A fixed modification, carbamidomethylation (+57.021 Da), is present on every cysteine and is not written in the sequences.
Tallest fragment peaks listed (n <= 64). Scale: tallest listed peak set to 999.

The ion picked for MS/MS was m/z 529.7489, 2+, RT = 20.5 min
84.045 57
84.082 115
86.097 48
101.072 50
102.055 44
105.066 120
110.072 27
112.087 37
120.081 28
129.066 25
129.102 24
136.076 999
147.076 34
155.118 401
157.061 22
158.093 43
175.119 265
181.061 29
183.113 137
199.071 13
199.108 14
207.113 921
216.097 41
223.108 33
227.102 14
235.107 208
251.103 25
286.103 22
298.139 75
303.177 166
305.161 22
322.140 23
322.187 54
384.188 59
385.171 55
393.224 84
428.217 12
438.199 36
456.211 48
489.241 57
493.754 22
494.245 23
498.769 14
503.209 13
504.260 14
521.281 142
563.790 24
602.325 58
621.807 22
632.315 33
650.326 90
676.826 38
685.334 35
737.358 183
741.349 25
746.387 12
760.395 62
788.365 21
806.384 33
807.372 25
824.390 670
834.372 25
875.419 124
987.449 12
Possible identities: {"AYSSEQAFR": "99%"}
Formula: C46H67N13O16
Calculated monoisotopic mass: 1057.4829 Da
Precursor error: +0.4 ppm
Intensity explained: 66%
Protein's organism: Myxococcus xanthus
Stretches of unproven order: none
Interpreted peaks:
  84.045 imm E-H2O
  101.072 imm Q
  102.055 imm E
  112.087 imm R-NH3
  120.081 imm F
  136.076 imm Y
  158.093 y1-NH3
  175.119 y1
  207.113 a2
  223.108 int. YS-CO
  235.107 b2
  251.103 int. YS
  305.161 y2-NH3
  322.140 b3
  322.187 y2
  393.224 y3
  504.260 y4-NH3
  521.281 y4
  632.315 y5-H2O
  650.326 y5
  737.358 y6
  806.384 y7-H2O
  824.390 y7
  987.449 y8

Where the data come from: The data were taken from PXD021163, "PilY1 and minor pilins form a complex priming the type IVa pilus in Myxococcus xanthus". Taxon: Myxococcus xanthus DK 1622. Digestion: trypsin. Instrument used: Q Exactive.